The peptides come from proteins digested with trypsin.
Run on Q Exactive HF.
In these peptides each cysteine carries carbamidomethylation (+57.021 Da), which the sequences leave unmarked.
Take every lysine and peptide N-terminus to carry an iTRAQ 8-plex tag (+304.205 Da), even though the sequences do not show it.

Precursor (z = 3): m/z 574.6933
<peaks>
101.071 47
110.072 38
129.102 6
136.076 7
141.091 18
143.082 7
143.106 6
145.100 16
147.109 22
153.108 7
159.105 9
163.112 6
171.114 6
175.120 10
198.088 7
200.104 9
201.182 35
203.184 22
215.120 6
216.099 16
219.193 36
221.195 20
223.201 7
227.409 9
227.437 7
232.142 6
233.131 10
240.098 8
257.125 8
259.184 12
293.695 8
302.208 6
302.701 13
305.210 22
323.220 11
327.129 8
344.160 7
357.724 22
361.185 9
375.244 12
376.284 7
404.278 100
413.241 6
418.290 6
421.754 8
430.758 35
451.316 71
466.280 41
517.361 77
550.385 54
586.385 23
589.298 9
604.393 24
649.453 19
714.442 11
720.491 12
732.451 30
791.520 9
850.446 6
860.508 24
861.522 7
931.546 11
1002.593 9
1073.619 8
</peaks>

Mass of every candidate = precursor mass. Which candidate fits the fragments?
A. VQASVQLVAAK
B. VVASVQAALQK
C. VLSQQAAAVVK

Selected: C, VLSQQAAAVVK. b and y ions matched: 2 for A, 2 for B and 12 for C.

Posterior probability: 0.99
Peak identities:
| m/z | ion |
|---|---|
| 101.071 | Imm-Q |
| 143.082 | int. AA |
| 171.114 | int. AV |
| 200.104 | int. QA |
| 216.099 | int. SQ |
| 257.125 | int. QQ |
| 305.210 | cleaved tag |
| 376.284 | a1+ |
| 404.278 | b1+ |
| 451.316 | y1+ |
| 517.361 | b2+ |
| 550.385 | y2+ |
| 586.385 | b3-H2O+ |
| 604.393 | b3+ |
| 649.453 | y3+ |
| 714.442 | b4-H2O+ |
| 720.491 | y4+ |
| 732.451 | b4+ |
| 791.520 | y5+ |
| 860.508 | b5+ |
| 931.546 | b6+ |
| 1073.619 | b8+ |